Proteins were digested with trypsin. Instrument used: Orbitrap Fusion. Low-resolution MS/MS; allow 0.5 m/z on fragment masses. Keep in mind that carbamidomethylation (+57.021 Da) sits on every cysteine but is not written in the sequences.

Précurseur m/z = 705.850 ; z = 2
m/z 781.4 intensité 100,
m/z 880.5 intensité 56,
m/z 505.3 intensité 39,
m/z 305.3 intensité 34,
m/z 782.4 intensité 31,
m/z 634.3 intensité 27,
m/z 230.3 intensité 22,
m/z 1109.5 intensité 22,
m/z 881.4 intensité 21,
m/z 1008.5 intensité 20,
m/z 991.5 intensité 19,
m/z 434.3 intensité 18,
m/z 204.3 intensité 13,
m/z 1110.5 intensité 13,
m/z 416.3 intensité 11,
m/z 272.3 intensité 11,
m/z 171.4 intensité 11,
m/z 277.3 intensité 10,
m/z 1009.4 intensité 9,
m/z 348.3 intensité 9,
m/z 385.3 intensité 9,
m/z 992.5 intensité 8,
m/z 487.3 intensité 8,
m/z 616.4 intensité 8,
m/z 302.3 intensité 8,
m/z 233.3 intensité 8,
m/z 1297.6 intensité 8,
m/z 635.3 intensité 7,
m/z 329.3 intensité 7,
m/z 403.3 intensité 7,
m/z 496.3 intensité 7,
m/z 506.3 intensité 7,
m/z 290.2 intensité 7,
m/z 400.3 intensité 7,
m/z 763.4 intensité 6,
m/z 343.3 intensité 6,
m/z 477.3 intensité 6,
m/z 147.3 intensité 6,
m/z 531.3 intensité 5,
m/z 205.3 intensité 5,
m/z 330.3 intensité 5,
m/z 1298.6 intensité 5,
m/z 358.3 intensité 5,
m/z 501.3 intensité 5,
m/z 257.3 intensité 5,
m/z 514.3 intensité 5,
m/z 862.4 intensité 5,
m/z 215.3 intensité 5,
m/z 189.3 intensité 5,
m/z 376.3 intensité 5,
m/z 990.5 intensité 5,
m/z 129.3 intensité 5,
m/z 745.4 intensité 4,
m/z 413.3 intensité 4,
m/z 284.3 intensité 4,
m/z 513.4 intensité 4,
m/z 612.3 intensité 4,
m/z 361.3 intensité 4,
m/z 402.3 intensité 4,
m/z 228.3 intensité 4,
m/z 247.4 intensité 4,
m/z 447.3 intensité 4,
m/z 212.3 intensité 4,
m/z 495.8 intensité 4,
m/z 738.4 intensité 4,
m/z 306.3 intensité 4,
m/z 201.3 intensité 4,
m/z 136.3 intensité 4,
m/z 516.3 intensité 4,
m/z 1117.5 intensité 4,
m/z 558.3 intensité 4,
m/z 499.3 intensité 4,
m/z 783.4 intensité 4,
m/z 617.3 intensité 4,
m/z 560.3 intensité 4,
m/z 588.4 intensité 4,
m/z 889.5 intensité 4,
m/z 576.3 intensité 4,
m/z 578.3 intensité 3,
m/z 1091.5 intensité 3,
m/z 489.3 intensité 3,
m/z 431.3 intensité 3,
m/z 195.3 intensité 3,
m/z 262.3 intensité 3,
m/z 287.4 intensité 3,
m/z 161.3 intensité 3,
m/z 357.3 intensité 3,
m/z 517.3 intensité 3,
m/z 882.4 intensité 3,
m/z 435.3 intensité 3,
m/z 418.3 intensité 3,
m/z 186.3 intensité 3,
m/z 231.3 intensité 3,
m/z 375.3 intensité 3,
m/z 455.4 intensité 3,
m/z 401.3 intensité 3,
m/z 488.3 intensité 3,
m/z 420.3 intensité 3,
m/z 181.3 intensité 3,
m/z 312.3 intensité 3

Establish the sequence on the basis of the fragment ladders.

Since the precursor at m/z 705.850 has charge 2+, its neutral mass is 1409.685 Da.

y series from the C-terminal end, starting value H2O + H+ (19.018):
y1 147.3: +128.3 = K/Q
y2 204.3: +57.0 = G
y3 305.3: +101.0 = T
y4 434.3: +129.0 = E
y5 505.3: +71.0 = A
y6 634.3: +129.0 = E
y7 781.4: +147.1 = F
y8 880.5: +99.1 = V
y9 1008.5: +128.0 = K/Q
y10 1109.5: +101.0 = T
From the final y ion to the whole peptide (MH+): 301.2 = a gap that could be D + W

b series, read from the N-terminus, starting from a proton (1.007):
b2 171.4: +170.4 = a gap that could be A + V, or G + L/I
b3 302.3: +130.9 = M
b4 403.3: +101.0 = T
b5 531.3: +128.0 = K/Q

These steps get as far as [170.4 Da]MT(K/Q)VFEAETG(K/Q), leaving the gaps open.

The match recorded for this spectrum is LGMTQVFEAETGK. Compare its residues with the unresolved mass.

Gap 170.4 -> LG (170.106)
Its calculated mass is 1409.686 Da, and the precursor gives 1409.685.

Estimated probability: 0.99
Peaks accounted for: 147.3 [y1 +K]; 204.3 [y2 +G]; 305.3 [y3 +T]; 434.3 [y4 +E]; 505.3 [y5 +A]; 634.3 [y6 +E]; 781.4 [y7 +F]; 880.5 [y8 +V]; 1008.5 [y9 +Q]; 1109.5 [y10 +T]; 171.4 [b2 +LG]; 302.3 [b3 +M]; 403.3 [b4 +T]; 531.3 [b5 +Q]; 416.3 [y4-H2O]; 487.3 [y5-H2O]; 616.4 [y6-H2O]; 763.4 [y7-H2O]; 862.4 [y8-H2O]; 990.5 [y9-H2O]; 991.5 [y9-NH3]; 1091.5 [y10-H2O]; 284.3 [b3-H2O]; 385.3 [b4-H2O]; 513.4 [b5-H2O]; 514.3 [b5-NH3]; 889.5 [b8-NH3]; 375.3 [a4]; 435.3 [y4 13C]; 506.3 [y5 13C]; 635.3 [y6 13C]; 782.4 [y7 13C]; 881.4 [y8 13C]; 992.5 [y9-NH3 13C]; 1009.4 [y9 13C]; 1110.5 [y10 13C]